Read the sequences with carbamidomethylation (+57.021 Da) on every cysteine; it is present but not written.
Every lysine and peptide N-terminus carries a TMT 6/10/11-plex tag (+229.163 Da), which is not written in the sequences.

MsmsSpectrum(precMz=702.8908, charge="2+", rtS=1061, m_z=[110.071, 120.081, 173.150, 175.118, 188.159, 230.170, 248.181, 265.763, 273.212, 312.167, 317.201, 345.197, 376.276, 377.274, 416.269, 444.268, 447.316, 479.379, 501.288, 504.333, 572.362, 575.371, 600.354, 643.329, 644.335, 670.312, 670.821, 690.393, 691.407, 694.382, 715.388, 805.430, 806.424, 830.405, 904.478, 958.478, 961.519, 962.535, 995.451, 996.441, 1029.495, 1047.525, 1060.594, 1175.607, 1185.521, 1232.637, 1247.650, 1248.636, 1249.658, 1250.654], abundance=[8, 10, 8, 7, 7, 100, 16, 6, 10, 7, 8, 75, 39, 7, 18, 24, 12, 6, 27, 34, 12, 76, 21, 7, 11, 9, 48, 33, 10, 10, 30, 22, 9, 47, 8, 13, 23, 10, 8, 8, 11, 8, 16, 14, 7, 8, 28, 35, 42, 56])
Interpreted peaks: 376.28 (y1); 447.32 (y2); 504.33 (y3); 575.37 (y4); 690.39 (y5); 805.43 (y6); 904.48 (y7); 961.52 (y8); 1060.59 (y9); 345.20 (b1); 444.27 (b2); 501.29 (b3); 600.35 (b4); 715.39 (b5); 830.41 (b6); 958.48 (b8); 1029.50 (b9); 317.20 (a1); 416.27 (a2); 572.36 (a4); 694.38 (parent-17(2+)); 230.17 (intact tag)
Interpretation: DVGVDN(+0.98)AGAK (confidence 99%)
Mods: deamidation on N6 | Elemental formula: C54[13C]8H103N13[15N]2O21 | Calculated monoisotopic mass: 1403.7662 Da | Precursor error: +0.6 ppm | Matched intensity: 62% | Bond coverage: 9 of 9 | Source protein: Maltose/maltodextrin-binding periplasmic protein (malE, P0AEX9) | Protein positions: 206-215 | Taxon: Escherichia coli

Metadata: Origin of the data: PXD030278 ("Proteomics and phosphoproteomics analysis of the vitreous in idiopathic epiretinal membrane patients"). The material is from Homo sapiens. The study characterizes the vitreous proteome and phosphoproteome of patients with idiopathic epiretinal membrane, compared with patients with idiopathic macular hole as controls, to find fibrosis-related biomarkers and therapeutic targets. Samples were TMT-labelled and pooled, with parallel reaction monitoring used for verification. Recorded for this sample: material: vitreous humor. Peptides were produced with trypsin as the protease. The mass spectrometer used was Orbitrap Exploris 480, with HCD as the fragmentation method.